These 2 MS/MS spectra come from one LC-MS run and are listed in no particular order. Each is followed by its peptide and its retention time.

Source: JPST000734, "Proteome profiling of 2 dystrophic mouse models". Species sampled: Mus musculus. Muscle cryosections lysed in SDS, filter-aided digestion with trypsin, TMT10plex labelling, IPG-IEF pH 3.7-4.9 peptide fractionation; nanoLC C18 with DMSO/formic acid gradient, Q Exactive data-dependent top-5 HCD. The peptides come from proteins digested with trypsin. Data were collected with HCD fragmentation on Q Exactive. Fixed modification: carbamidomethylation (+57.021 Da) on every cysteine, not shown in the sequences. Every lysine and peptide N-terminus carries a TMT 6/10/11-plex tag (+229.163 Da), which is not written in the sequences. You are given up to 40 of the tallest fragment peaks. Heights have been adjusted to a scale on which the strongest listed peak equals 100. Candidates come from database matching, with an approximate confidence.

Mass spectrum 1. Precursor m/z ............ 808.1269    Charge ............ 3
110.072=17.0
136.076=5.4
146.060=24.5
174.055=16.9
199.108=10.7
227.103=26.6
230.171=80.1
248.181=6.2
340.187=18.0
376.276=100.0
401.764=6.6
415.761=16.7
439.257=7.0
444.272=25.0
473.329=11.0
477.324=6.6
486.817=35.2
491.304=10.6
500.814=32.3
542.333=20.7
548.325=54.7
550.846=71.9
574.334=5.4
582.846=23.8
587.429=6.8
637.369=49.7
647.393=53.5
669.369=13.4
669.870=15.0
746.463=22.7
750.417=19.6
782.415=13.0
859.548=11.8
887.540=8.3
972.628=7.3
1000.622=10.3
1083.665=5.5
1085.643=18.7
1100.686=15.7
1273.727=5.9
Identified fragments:
y1 +K: 376.276
y2 +D: 491.304
y3 +G: 548.325
y4 +V: 647.393
y5 +V: 746.463
y6 +L: 859.548
y8 +PE: 1085.643
b1 +K: 587.429
b3(2+) +NE: 415.761
b4 +G: 887.540
b4(2+): 444.272
b5 +L: 1000.622
b5(2+): 500.814
b6(2+) +M(ox): 574.334
b7(2+) +W(kyn): 669.369
b9(2+) +PE: 782.415
b6-64: 1083.665
b7-64: 1273.727
a5: 972.628
internal PE-28: 199.108
internal PE: 227.103
internal PEL: 340.187
internal PELV: 439.257
tag ion: 230.171
b7(2+)+i: 669.870
Peptide matches:
  KNEGLM(ox)W(kyn)PELVVGDK (confidence 90%)
Elution time: 48.1 minutes

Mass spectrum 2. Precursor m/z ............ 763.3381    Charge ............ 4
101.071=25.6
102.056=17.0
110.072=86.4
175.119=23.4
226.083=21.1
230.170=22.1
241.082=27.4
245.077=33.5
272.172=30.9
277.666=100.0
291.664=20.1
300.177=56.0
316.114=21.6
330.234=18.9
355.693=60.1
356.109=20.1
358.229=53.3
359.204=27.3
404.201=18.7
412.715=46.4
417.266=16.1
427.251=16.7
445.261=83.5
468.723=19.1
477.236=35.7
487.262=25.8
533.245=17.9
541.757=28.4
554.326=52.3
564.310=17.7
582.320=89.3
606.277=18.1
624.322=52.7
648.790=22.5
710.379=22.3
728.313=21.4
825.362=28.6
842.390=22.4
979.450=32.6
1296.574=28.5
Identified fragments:
y1 +R: 175.119
y2 +P: 272.172
y3 +S: 359.204
y4 +Q: 487.262
y5 +H: 624.322
y6 +W(diox): 842.390
y7 +H: 979.450
y10 +STE: 1296.574
y10(2+): 648.790
b1 +Q: 358.229
b2 +S: 445.261
b3 +H: 582.320
b3(2+): 291.664
b4 +Q: 710.379
b4(2+): 355.693
b5(2+) +N: 412.715
b6(2+) +E: 477.236
b7(2+) +E: 541.757
b8(2+) +E: 606.277
b10(2+) +ED: 728.313
y6-17: 825.362
b2-18: 427.251
b3-18: 564.310
b5-17(2+): 404.201
b6-17(2+): 468.723
b7-17(2+): 533.245
a1: 330.234
a2: 417.266
a3: 554.326
internal ED: 245.077
internal DEA: 316.114
imm(Q): 101.071
imm(E): 102.056
imm(H): 110.072
tag ion: 230.170
Peptide matches:
  QSHQNEEEEDEAVSTEHW(diox)HQSPR (confidence 90%)
Elution time: 18.7 minutes